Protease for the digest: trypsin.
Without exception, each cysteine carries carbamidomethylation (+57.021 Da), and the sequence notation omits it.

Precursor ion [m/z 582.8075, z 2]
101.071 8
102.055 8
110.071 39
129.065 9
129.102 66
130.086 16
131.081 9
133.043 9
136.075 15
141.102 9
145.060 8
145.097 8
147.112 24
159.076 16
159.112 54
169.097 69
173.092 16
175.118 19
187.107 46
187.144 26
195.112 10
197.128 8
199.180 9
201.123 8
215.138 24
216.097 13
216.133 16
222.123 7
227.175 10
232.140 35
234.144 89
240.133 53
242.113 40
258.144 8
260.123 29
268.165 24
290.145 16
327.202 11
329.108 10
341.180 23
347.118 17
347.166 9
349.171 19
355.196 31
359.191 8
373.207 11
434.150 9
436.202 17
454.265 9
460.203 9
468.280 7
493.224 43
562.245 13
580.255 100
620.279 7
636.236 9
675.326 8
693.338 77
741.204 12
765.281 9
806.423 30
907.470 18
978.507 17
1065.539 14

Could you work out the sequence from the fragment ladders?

The precursor's neutral mass is 1163.600 Da, given m/z 582.8075 and charge 2+.

We read the y series from the C-terminus, starting from water plus a proton (19.018):
y1 147.112: +128.094 = K
y2 234.144: +87.032 = S
y3 349.171: +115.027 = D
y4 436.202: +87.031 = S
y5 493.224: +57.022 = G
y6 580.255: +87.031 = S
y7 693.338: +113.083 = L/I
y8 806.423: +113.085 = L/I
y9 907.470: +101.047 = T
y10 978.507: +71.037 = A
y11 1065.539: +87.032 = S
Step from the final y ion to the whole peptide (MH+): 99.07 = V

The b-ion series, read from the N-terminus, with a start of 1.007 (one proton):
b2 187.107: +186.100 = possibly S + V (order not shown)
b3 258.144: +71.037 = A
b4 359.191: +101.047 = T

The matching peptide is VSATLLSGSDSK; 1163.603 Da is its calculated mass. The mass differences alone cannot distinguish L from I.

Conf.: 99%
Assigned peaks: 129.102 y_1-H2O; 130.086 y_1-NH3; 131.081 int. SA-CO; 145.060 int. SG; 145.097 int. AT-CO; 147.112 y_1; 159.076 int. SA; 159.112 a_2; 169.097 b_2-H2O; 173.092 int. AT; 187.107 b_2; 187.144 int. TL-CO; 197.128 int. TL-H2O; 199.180 int. LL-CO; 201.123 int. LS; 215.138 int. TL; 216.133 y_2-H2O; 227.175 int. LL; 234.144 y_2; 240.133 b_3-H2O; 242.113 int. SAT-H2O; 258.144 b_3; 260.123 int. SAT; 341.180 b_4-H2O; 347.118 int. SGSD; 349.171 y_3; 359.191 b_4; 373.207 int. SATL; 436.202 y_4; 454.265 b_5-H2O; 493.224 y_5; 562.245 y_6-H2O; 580.255 y_6; 675.326 y_7-H2O; 693.338 y_7; 806.423 y_8; 907.470 y_9; 978.507 y_10; 1065.539 y_11